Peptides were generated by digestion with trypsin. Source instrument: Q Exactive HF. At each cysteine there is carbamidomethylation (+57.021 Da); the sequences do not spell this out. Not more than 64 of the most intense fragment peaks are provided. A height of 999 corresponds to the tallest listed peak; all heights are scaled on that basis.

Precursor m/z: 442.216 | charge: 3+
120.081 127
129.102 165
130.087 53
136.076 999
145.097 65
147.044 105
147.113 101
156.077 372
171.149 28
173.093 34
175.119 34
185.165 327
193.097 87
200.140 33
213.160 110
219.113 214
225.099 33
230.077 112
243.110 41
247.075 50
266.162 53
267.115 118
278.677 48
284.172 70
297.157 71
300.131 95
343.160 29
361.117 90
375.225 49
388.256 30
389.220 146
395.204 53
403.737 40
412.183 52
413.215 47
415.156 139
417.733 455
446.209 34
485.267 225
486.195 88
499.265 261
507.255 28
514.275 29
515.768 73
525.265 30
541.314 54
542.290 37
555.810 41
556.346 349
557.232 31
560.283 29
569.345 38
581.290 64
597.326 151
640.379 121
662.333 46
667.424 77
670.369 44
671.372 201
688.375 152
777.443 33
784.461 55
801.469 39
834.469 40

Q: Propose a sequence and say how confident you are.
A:
1) YMDNIFKEHK, probability 99%

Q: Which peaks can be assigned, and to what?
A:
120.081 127 imm. F
129.102 165 y(1)-H2O
130.087 53 y(1)-NH3
136.076 999 imm. Y
145.097 65 n/a
147.044 105 n/a
147.113 101 y(1)
156.077 372 n/a
171.149 28 n/a
173.093 34 n/a
175.119 34 n/a
185.165 327 n/a
193.097 87 n/a
200.140 33 n/a
213.160 110 n/a
219.113 214 n/a
225.099 33 n/a
230.077 112 n/a
243.110 41 n/a
247.075 50 n/a
266.162 53 y(2)-H2O
267.115 118 a(2)
278.677 48 n/a
284.172 70 y(2)
297.157 71 n/a
300.131 95 n/a
343.160 29 int(DNI)
361.117 90 int(MDN)
375.225 49 n/a
388.256 30 n/a
389.220 146 n/a
395.204 53 y(3)-H2O
403.737 40 n/a
412.183 52 n/a
413.215 47 y(3)
415.156 139 n/a
417.733 455 n/a
446.209 34 n/a
485.267 225 n/a
486.195 88 n/a
499.265 261 n/a
507.255 28 y(8)-NH3^2+
514.275 29 n/a
515.768 73 y(8)^2+
525.265 30 n/a
541.314 54 y(4)
542.290 37 n/a
555.810 41 n/a
556.346 349 n/a
557.232 31 n/a
560.283 29 n/a
569.345 38 n/a
581.290 64 y(9)^2+
597.326 151 n/a
640.379 121 n/a
662.333 46 n/a
667.424 77 n/a
670.369 44 y(5)-H2O
671.372 201 n/a
688.375 152 y(5)
777.443 33 n/a
784.461 55 n/a
801.469 39 y(6)
834.469 40 n/a

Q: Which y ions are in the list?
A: y1, y2, y3, y4, y5, y6, y8 and y9.